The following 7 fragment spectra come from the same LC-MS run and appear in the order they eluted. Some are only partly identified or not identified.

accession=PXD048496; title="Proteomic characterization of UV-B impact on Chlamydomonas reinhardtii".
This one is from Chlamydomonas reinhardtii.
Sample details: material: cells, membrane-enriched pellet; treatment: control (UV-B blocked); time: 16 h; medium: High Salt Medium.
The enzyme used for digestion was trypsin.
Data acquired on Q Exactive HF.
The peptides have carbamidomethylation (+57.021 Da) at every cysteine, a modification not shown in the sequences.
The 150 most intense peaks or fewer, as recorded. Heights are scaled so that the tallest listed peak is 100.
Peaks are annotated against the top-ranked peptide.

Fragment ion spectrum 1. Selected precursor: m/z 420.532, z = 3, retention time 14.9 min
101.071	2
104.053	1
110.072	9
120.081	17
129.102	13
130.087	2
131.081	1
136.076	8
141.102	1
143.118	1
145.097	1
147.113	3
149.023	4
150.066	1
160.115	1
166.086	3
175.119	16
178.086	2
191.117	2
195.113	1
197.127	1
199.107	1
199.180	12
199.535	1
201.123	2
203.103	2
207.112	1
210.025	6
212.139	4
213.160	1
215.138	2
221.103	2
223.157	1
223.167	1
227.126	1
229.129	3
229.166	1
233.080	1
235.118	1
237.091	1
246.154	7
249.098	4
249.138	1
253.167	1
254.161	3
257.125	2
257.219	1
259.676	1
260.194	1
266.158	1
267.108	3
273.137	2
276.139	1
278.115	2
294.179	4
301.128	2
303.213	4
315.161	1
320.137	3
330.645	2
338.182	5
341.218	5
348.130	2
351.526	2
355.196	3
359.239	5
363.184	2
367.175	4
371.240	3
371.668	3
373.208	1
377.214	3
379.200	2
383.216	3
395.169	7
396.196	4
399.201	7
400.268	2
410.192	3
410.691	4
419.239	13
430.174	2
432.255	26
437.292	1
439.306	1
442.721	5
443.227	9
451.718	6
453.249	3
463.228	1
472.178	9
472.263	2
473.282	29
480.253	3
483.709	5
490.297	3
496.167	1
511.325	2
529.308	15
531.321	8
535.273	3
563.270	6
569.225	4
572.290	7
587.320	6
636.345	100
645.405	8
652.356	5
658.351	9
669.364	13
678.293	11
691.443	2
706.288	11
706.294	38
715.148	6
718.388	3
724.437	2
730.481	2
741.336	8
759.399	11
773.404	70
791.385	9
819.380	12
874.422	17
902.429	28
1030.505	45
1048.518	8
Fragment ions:
166.086,y(1)
294.179,y(2)
472.178,b(4)
569.225,b(5)
706.288,b(6)
819.380,b(7)
410.192,b(7)++
483.709,b(8)++
1030.505,b(9)-CH4SO
678.293,a(6)
399.201,prec-CH4SO+++
104.053,imm M
110.072,imm H
120.081,imm F
Putative peptide: [+27.9949]-DGDRPHLM[+15.9949]KF, 35%
Neutral mass: 1258.574 Da

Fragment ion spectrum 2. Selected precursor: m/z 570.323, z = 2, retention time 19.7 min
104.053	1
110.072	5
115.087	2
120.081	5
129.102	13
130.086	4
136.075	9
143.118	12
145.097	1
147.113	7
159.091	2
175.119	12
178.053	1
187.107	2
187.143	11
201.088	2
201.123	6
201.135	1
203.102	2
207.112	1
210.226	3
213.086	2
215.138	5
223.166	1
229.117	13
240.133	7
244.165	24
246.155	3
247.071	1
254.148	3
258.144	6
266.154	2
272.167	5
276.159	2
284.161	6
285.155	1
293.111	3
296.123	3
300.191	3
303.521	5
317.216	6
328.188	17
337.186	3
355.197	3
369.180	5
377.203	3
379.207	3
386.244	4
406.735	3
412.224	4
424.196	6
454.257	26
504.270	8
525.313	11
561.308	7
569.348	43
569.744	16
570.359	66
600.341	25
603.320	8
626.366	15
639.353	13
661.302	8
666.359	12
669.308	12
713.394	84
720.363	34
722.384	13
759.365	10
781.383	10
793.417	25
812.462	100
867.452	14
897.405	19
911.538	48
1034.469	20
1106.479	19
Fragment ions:
147.113,y(1)
317.216,y(3)
525.313,y(5)
626.366,y(6)
713.394,y(7)
812.462,y(8)
406.735,y(8)++
911.538,y(9)
229.117,b(2)
328.188,b(3)
412.224,b(8)++
129.102,y(1)-H2O
130.086,y(1)-NH3
201.123,a(2)
300.191,a(3)
561.308,prec-H2O++
187.107,int. VS
379.207,int. AHGL
110.072,imm H
Putative peptide: [+27.9949]-TVVVSTAHGLK, 80%
Neutral mass: 1138.631 Da

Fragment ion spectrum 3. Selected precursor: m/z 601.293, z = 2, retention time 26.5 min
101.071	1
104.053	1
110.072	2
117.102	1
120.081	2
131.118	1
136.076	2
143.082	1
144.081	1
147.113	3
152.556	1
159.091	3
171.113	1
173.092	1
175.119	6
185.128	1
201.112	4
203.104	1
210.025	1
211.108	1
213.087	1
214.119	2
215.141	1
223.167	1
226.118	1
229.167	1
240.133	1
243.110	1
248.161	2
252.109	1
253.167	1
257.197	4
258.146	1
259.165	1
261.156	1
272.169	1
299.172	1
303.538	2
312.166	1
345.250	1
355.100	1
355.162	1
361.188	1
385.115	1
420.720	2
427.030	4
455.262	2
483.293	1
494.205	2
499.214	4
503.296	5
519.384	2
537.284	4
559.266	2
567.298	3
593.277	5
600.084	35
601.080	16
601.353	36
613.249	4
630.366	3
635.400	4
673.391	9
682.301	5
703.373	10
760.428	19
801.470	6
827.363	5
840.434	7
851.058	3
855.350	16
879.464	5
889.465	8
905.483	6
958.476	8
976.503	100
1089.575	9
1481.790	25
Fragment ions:
147.113,y(1)
248.161,y(2)
703.373,y(6)
840.434,y(7)
420.720,y(7)++
499.214,b(3)
613.249,b(4)
855.350,b(6)
827.363,a(6)
101.071,imm Q
110.072,imm H
120.081,imm F
159.091,imm W
Putative peptide: [+27.9949]-FWHNQNVTK, 85%
Species: Chlamydomonas reinhardtii
Neutral mass: 1200.571 Da

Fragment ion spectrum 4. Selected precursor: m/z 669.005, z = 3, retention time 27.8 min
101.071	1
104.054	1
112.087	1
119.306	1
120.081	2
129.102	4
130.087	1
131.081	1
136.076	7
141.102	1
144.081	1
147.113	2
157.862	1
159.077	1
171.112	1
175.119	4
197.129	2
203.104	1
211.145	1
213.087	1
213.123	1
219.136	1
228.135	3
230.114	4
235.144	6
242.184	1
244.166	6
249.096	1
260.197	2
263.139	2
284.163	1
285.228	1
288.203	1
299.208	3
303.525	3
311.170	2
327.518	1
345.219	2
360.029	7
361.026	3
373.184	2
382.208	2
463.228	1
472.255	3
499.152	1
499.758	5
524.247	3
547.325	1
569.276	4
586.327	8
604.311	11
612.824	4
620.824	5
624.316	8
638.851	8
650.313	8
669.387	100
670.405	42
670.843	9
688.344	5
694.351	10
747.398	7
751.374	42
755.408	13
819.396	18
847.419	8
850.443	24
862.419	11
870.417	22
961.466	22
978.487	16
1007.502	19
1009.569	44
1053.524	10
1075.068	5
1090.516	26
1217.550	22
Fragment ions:
175.119,y(1)
524.247,y(4)
694.351,y(6)
751.374,y(7)
850.443,y(8)
870.417,b(8)
961.466,y(9)-NH3
569.276,b(11)-NH3++
228.135,int. VGA
101.071,imm Q
104.054,imm M
112.087,imm R-NH3
120.081,imm F
Putative peptide: DKAHLSAM[+15.9949]GVQVGAVSFDR picked at isotope +1, 90%
Species: Chlamydomonas reinhardtii
Neutral mass: 2003.993 Da (M+1 peak)

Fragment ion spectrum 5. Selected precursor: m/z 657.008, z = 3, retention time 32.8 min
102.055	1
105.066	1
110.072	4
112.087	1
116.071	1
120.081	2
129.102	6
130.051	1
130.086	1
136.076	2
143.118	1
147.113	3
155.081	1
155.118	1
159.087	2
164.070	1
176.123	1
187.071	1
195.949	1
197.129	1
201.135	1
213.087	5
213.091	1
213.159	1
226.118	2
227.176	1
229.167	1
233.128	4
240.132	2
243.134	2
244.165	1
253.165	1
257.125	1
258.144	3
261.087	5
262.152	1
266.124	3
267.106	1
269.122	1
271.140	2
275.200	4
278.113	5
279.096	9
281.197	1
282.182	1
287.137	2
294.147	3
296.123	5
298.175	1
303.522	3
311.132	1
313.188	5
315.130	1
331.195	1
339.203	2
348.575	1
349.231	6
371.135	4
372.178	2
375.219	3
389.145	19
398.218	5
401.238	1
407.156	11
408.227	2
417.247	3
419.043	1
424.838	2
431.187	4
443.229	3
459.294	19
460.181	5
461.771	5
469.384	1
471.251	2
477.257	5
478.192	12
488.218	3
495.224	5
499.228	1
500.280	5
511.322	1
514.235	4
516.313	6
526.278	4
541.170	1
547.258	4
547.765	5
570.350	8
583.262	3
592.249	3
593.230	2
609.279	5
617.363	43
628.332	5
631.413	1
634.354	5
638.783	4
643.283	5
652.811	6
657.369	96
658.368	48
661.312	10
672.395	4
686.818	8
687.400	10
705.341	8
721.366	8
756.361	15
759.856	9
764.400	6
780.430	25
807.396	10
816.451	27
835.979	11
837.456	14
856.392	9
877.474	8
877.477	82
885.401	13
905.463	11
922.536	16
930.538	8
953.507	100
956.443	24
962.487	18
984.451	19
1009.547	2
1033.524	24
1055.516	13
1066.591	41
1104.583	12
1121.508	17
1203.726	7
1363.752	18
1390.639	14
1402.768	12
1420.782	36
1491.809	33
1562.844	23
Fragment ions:
147.113,y(1)
459.294,y(4)
687.400,y(6)
816.451,y(7)
953.507,y(8)
477.257,y(8)++
1066.591,y(9)
1363.752,y(12)
1420.782,y(13)
1491.809,y(14)
1562.844,y(15)
279.096,b(2)
407.156,b(3)
478.192,b(4)
129.102,y(1)-H2O
130.086,y(1)-NH3
1402.768,y(13)-H2O
837.456,y(16)-NH3++
261.087,b(2)-H2O
389.145,b(3)-H2O
460.181,b(4)-H2O
885.401,b(9)-H2O
164.070,a(1)
155.081,int. GP
226.118,int. AGP
227.176,int. LI
269.122,int. SQA-H2O
271.140,int. QAA
287.137,int. SQA
298.175,int. PSL
313.188,int. PSK
102.055,imm E
110.072,imm H
136.076,imm Y
Putative peptide: [+27.9949]-YSQAAGPSLIHEVEPSKK, 85%; alternatively YS[+27.9949]QAAGPSLIHEVEPSKK, 5%
Too few site-determining ions to place the modification firmly.
Neutral mass: 1968.002 Da

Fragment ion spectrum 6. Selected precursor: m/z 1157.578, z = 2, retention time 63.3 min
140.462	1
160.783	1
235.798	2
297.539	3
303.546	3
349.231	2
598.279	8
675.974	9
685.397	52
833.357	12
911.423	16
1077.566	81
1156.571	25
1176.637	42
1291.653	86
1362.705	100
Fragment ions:
685.397,y(7)
1077.566,y(10)
1176.637,y(11)
1291.653,y(12)
1362.705,y(13)
1156.571,prec++
Putative peptide: VATEYSDALADVYTQPAATLGR picked at isotope +2, 60%
Neutral mass: 2313.141 Da (M+2 peak)

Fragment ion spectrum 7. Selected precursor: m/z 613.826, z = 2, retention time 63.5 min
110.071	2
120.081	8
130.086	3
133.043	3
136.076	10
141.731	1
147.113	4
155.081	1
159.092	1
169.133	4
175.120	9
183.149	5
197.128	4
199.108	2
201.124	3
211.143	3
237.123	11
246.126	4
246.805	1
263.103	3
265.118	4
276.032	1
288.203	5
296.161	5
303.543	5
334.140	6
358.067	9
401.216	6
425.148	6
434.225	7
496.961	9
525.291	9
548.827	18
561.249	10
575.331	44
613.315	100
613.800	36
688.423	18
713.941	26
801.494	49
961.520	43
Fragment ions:
175.120,y(1)
575.331,y(5)
688.423,y(6)
801.494,y(7)
961.520,y(8)
265.118,b(2)
425.148,b(3)
237.123,a(2)
155.081,int. PG
183.149,int. LP-CO
211.143,int. LP
401.216,int. PGFV
120.081,imm F
133.043,imm C(cam)
136.076,imm Y
Putative peptide: TYCLLPGFVR picked at isotope +1, 99%
Species: Chlamydomonas reinhardtii
Neutral mass: 1225.637 Da (M+1 peak)